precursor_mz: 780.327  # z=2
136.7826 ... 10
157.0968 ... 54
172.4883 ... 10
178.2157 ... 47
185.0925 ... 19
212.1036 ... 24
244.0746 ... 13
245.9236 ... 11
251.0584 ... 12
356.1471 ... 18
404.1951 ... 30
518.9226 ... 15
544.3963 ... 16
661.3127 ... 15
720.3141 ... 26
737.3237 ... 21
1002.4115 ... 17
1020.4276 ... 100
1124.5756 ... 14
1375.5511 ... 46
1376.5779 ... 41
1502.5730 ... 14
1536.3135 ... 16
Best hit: SPPEEPPDFC[Carbamidomethyl]C[Carbamidomethyl]PK, probability 90%
Mods: carbamidomethylation on C10 and carbamidomethylation on C11; Elemental formula: C67H98N16O23S2; Calculated monoisotopic mass: 1558.6432 Da; Cleavages seen: 3 of 12; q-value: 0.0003; Organism: Homo sapiens; Residues the ladder does not order: S1-P2, P3-E5, P6-C10, C11-K13
Peak identities:
157.10,a2+
185.09,b2+
356.15,int(PEE)
404.20,y3+
1002.41,y8-H2O+
1020.43,y8+
1375.55,y11+

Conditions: Sample from Homo sapiens. Peptides were produced with trypsin as the protease. Which instrument? Orbitrap Fusion Lumos.